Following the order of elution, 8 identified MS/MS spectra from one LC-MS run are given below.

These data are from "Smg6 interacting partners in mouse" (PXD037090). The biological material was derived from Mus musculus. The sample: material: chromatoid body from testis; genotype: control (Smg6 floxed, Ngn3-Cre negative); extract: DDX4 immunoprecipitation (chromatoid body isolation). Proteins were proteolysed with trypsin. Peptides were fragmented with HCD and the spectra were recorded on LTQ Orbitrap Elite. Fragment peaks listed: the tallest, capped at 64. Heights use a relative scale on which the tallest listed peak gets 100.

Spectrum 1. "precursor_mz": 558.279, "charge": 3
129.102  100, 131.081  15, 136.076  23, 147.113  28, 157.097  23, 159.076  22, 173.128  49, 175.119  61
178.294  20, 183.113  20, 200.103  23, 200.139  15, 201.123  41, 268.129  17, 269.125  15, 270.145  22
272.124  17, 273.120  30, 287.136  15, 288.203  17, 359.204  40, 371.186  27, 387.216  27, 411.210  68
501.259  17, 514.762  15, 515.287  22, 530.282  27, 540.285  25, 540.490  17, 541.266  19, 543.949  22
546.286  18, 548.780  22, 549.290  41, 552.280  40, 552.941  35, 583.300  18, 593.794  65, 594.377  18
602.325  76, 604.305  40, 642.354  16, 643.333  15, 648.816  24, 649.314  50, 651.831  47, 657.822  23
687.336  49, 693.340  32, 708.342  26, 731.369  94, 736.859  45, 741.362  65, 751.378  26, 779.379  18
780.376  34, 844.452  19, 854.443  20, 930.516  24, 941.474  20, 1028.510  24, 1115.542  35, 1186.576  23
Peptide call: LSSAQASSSIHSNVER [confident]
Mods: none
Fragment ions: 131.081 [internal-SA-28], 159.076 [internal-SA], 173.128 [a2], 175.119 [y1], 183.113 [b2-18], 200.103 [internal-AQ], 201.123 [b2], 270.145 [b3-18], 287.136 [y2-17], 371.186 [y6^2], 514.762 [y9^2], 541.266 [b6-17], 552.280 [prec-18^3], 593.794 [y11^2], 604.305 [y5], 648.816 [y12-18^2], 649.314 [y12-17^2], 657.822 [y12^2], 693.340 [y13^2], 736.859 [y14^2], 741.362 [y6], 780.376 [y15^2], 854.443 [y7], 941.474 [y8], 1028.510 [y9], 1115.542 [y10], 1186.576 [y11]

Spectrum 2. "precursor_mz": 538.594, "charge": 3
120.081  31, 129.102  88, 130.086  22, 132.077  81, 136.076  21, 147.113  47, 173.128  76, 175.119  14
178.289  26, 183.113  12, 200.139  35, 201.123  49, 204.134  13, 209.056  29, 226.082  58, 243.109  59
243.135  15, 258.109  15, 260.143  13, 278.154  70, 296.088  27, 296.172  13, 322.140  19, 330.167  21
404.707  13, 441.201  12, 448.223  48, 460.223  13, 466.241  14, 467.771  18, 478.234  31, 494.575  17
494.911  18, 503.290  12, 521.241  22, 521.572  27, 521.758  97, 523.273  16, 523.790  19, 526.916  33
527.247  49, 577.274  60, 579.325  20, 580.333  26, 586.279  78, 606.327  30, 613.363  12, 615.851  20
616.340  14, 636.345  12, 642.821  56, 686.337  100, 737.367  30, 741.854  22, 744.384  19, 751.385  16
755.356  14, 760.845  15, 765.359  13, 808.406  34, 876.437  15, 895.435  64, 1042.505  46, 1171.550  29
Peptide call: NQSLEFSAMKAEMK [confident]
Mods: none
Fragment ions: 120.081 [immonium F], 129.102 [y1-18], 130.086 [y1-17], 147.113 [y1], 173.128 [internal-SL-28], 183.113 [internal-SL-18], 200.139 [internal-KA], 201.123 [internal-SL], 226.082 [b2-17], 243.109 [b2], 243.135 [internal-LE], 260.143 [y2-18], 278.154 [y2], 330.167 [internal-SLE], 404.707 [y7^2], 448.223 [y8^2], 460.223 [y4-18], 478.234 [y4], 521.758 [y9^2], 577.274 [y10-18^2], 586.279 [y10^2], 606.327 [y5], 642.821 [y11^2], 686.337 [y12^2], 737.367 [y6], 741.854 [y13-17^2], 808.406 [y7], 895.435 [y8], 1042.505 [y9], 1171.550 [y10]

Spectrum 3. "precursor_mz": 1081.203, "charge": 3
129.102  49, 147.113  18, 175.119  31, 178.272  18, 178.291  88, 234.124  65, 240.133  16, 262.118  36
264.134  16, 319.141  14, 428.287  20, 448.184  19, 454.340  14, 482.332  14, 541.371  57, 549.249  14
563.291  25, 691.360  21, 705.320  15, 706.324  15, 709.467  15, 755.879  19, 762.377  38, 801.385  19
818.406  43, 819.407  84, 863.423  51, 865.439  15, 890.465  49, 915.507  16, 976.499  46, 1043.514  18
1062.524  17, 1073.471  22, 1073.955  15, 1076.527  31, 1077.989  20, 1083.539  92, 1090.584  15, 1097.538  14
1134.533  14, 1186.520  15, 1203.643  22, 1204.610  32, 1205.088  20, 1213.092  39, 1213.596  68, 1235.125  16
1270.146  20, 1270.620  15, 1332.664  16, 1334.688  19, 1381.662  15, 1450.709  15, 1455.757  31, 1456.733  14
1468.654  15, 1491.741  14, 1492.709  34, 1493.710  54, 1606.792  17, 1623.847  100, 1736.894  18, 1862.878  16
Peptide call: NFGEEKIPQSHIQQIC(cam)ENILTSGENLSR [fairly confident]
Mods: carbamidomethylation on C16
Fragment ions: 175.119 [y1], 234.124 [a2], 262.118 [b2], 319.141 [b3], 448.184 [b4], 563.291 [internal-PQSHI], 705.320 [b6], 762.377 [y7], 801.385 [b7-17], 818.406 [b7], 863.423 [y8], 976.499 [y9], 1043.514 [b9], 1203.643 [y11], 1332.664 [y12], 1491.741 [b13-17], 1492.709 [y13], 1493.710 [y13 M+1]

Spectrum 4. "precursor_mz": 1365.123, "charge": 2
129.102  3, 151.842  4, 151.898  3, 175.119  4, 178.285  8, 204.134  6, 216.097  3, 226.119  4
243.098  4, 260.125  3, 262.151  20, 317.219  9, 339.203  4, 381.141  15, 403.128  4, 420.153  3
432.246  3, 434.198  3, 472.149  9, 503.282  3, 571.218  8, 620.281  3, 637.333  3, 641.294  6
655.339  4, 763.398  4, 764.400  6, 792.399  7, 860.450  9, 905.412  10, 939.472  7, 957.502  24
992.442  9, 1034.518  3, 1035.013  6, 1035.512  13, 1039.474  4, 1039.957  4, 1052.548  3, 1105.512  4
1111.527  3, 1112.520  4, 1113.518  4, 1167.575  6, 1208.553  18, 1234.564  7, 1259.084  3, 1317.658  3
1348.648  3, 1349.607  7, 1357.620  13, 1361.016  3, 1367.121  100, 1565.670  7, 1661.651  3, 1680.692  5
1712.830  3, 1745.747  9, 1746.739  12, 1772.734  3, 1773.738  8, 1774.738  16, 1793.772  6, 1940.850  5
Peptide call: (ac)-AEC(cam)C(cam)VPVC(cam)PRPMC(cam)IPPPYADLGK [fairly confident]
Mods: acetylation on the N-terminus, carbamidomethylation on C3, carbamidomethylation on C4, carbamidomethylation on C8 and carbamidomethylation on C13
Fragment ions: 129.102 [y1-18], 204.134 [y2], 243.098 [b2], 317.219 [y3], 403.128 [b3], 432.246 [y4], 503.282 [y5], 763.398 [y7], 860.450 [y8], 957.502 [y9], 1034.518 [y18^2], 1035.013 [y18^2 M+1], 1035.512 [y18^2 M+2], 1772.734 [b14]

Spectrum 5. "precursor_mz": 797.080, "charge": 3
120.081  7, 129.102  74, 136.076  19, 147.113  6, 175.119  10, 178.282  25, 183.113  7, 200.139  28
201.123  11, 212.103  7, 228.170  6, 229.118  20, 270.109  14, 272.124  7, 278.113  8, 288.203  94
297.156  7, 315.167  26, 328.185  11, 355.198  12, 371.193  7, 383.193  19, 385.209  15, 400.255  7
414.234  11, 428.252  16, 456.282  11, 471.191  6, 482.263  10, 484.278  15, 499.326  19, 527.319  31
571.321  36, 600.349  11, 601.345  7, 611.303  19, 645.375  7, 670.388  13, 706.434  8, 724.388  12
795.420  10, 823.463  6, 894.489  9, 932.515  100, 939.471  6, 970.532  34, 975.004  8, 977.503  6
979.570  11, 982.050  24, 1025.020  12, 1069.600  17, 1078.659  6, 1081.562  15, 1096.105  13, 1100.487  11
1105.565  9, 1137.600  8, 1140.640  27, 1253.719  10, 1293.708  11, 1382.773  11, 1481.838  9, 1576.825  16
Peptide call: (pyro)-QMIDC(cam)LNKNPNVDYLLSIKK [fairly confident]
Mods: cyclisation to pyroglutamate on the N-terminus and carbamidomethylation on C5
Fragment ions: 129.102 [y1-18], 136.076 [immonium Y], 147.113 [y1], 471.191 [b4], 645.375 [y11^2], 823.463 [y14^2], 979.570 [y8], 1078.659 [y9], 1100.487 [b9]
Likely co-fragmented peptide: AKDIVPGDIVEIAVGDKVPADIR, charge 3, m/z 797.45; its peaks: 175.119 [y1], 200.139 [b2], 288.203 [y2], 315.167 [b3], 428.252 [b4], 527.319 [b5], 571.321 [y5], 670.388 [y6], 970.532 [y9], 1069.600 [y10], 1140.640 [y11], 1253.719 [y12], 1382.773 [y13], 1481.838 [y14]

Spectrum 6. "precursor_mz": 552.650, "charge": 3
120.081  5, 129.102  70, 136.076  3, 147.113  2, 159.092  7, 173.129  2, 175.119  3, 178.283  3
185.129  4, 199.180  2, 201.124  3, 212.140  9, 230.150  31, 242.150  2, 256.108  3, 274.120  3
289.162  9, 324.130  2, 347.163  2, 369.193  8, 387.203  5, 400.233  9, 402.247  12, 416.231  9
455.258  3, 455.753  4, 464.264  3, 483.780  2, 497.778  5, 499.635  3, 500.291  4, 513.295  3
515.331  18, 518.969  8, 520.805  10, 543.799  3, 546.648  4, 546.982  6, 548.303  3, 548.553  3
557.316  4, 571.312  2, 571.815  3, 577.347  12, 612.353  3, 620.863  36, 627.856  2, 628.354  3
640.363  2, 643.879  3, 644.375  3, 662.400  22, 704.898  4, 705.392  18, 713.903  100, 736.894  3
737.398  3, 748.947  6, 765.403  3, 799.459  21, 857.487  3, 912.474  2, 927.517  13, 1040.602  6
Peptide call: TKWSLLQHFLLGGR [confident]
Mods: none
Fragment ions: 120.081 [immonium F], 159.092 [immonium W], 173.129 [internal-SL-28], 175.119 [y1], 201.124 [internal-SL], 212.140 [b2-18], 230.150 [b2], 242.150 [internal-LQ], 256.108 [internal-WS-18], 274.120 [internal-WS], 289.162 [y3], 369.193 [internal-WSL-18], 387.203 [internal-WSL], 400.233 [y7^2], 402.247 [y4], 416.231 [b3], 455.753 [y8-17^2], 464.264 [y8^2], 497.778 [b8^2], 500.291 [internal-WSLL], 515.331 [y5], 518.969 [y13^3], 520.805 [y9^2], 546.648 [prec-18^3], 546.982 [prec-17^3], 571.312 [b9^2], 571.815 [b9^2 M+1], 577.347 [y10^2], 612.353 [y11-17^2], 620.863 [y11^2], 627.856 [b10^2], 628.354 [b10^2 M+1], 662.400 [y6], 704.898 [y12-18^2], 705.392 [y12-17^2], 713.903 [y12^2], 799.459 [y7], 857.487 [b7], 927.517 [y8], 1040.602 [y9]

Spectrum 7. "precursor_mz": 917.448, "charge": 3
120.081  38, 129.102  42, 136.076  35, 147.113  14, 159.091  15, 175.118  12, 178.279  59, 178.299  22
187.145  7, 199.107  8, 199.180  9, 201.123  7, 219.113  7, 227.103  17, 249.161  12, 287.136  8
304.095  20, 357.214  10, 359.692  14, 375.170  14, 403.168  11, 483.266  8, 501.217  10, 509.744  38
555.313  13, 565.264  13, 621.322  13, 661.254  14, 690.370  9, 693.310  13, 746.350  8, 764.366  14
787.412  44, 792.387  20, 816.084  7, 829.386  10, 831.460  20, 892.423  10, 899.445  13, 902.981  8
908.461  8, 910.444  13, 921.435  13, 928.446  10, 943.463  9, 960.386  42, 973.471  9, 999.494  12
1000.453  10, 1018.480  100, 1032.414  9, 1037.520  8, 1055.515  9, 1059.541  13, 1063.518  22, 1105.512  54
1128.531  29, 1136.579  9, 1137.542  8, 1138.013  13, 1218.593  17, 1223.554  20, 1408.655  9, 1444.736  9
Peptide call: MGDVWEELKTETLLSPEVQMMQR [fairly confident]
Mods: none
Fragment ions: 159.091 [immonium W], 175.118 [y1], 304.095 [b3], 375.170 [a4], 403.168 [b4], 509.744 [y8^2], 565.264 [y4], 693.310 [y5], 792.387 [y6], 921.435 [y7], 1000.453 [y8-18], 1018.480 [y8], 1105.512 [y9], 1218.593 [y10]

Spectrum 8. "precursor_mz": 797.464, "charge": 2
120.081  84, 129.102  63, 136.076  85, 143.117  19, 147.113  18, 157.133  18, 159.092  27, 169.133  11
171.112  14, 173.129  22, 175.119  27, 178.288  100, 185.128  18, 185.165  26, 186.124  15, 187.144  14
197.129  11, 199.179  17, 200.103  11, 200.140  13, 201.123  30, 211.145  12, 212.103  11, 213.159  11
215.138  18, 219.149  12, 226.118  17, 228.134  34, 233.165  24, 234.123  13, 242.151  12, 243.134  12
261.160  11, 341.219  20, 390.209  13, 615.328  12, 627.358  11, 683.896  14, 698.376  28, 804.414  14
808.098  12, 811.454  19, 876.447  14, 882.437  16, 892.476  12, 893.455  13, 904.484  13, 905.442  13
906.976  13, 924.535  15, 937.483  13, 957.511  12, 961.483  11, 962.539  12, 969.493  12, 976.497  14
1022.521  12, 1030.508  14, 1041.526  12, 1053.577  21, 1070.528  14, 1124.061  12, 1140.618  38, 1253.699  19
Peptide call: AGVLLSEILHLLC(cam)R [confident]
Mods: carbamidomethylation on C13
Fragment ions: 175.119 [y1], 200.140 [a3], 228.134 [b3], 341.219 [b4], 627.358 [y10^2], 683.896 [y11^2], 698.376 [y5], 811.454 [y6], 924.535 [y7], 1053.577 [y8], 1140.618 [y9], 1253.699 [y10]